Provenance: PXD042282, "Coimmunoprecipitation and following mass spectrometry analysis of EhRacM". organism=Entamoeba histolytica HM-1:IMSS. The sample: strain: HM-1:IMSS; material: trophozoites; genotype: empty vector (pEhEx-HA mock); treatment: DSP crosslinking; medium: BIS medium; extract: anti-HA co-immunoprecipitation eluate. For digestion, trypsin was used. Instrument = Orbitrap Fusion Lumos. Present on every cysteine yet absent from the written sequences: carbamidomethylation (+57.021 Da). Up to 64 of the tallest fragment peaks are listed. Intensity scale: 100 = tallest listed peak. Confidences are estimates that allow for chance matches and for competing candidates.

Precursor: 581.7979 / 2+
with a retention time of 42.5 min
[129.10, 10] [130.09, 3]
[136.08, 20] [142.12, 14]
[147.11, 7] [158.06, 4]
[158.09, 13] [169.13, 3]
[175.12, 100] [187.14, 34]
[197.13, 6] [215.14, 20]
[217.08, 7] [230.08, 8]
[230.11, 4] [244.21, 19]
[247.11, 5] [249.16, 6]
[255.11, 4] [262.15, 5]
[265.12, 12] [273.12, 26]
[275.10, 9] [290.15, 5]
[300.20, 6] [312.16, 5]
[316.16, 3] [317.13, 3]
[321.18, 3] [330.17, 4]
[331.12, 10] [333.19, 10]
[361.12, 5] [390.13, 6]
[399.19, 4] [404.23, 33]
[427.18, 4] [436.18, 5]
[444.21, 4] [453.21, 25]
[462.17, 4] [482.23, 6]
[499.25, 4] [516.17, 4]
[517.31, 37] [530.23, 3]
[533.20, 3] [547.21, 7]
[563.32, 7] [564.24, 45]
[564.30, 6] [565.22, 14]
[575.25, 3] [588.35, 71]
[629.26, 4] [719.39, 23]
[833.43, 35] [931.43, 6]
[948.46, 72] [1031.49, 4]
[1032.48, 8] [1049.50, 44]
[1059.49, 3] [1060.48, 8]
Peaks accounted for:
y1	175.12
y2	262.15
y3	333.19
y4	404.23
y5	517.31
y6	588.35
y7	719.39
y8	833.43
y9	948.46
y10	1049.50
b2	215.14
b3	330.17
b4	444.21
b5	575.25
y1-NH3	158.09
y3-NH3	316.16
y9-NH3	931.43
y10-H2O	1031.49
y10-NH3	1032.48
b2-H2O	197.13
b3-H2O	312.16
b4-NH3	427.18
b6-NH3	629.26
a2	187.14
int TD	217.08
int DN	230.08
int AAS	230.11
int NMA	317.13
int TDN	331.12
int DNM	361.12
int TDNM	462.17
Assignment: ITDNMAIAASR
Conf.: 99%
Modified residues: none
Elemental formula: C47H83N15O17S
Monoisotopic mass: 1161.5812 Da
Bonds covered: 10 of 10
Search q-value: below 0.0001